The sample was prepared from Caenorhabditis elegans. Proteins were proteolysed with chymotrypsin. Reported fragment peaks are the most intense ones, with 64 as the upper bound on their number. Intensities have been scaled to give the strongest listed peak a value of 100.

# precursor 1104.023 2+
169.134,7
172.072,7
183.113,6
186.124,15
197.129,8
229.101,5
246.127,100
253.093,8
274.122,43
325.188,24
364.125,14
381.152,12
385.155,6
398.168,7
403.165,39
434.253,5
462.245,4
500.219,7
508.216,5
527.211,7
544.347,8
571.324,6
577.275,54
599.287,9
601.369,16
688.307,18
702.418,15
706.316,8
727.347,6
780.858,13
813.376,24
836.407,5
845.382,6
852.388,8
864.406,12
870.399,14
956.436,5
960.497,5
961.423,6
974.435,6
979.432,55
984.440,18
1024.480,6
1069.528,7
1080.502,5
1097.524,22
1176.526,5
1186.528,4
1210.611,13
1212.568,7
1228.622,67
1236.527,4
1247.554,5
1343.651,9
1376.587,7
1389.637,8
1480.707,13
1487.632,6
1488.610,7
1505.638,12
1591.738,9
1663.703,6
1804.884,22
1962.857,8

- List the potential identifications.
  C(cam)IEPVQHDPGNEETGKGNLL
Confidence: 99%
Alternatives: none in contention

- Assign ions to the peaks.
  246.127 [a2]; 1228.622 [y12]; 979.432 [b8]; 577.275 [int. PVQHD]; 274.122 [b2]; 403.165 [b3]; 325.188 [int. PVQ]; 1804.884 [y17]; 601.369 [y6]; 186.124 [int. GK]; 702.418 [y7]; 1480.707 [y14]; 1210.611 [y12-H2O]; 381.152 [int. QHD]; 864.406 [b7]; 1505.638 [b13]; 1343.651 [y13]; 1591.738 [y15-NH3]; 599.287 [b5]; 544.347 [y5]; 253.093 [int. HD]; 197.129 [int. PV]; 1962.857 [b18]; 172.072 [int. GN]; 398.168 [int. PGNE]; 500.219 [b4]; 1376.587 [b12]; 1488.610 [b13-NH3]; 527.211 [int. PGNEE]; 169.134 [int. PV-CO]; 385.155 [b3-H2O]; 1663.703 [b15]; 1487.632 [b13-H2O]; 727.347 [b6]; 961.423 [b8-H2O]; 836.407 [a7]; 960.497 [y9]; 1247.554 [b11]; 462.245 [int. PVQH]

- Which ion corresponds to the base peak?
  m/z 246.127, ion a2, the first 2 residues (CI), charge 1+, minus CO.

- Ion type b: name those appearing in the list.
  b2, b3, b4, b5, b6, b7, b8, b11, b12, b13, b15 and b18.

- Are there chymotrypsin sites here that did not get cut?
  Missed sites: 1, after L19.

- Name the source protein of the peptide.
  WD_REPEATS_REGION domain-containing protein (pwp-1, Q9NAQ2), residues 178 to 197.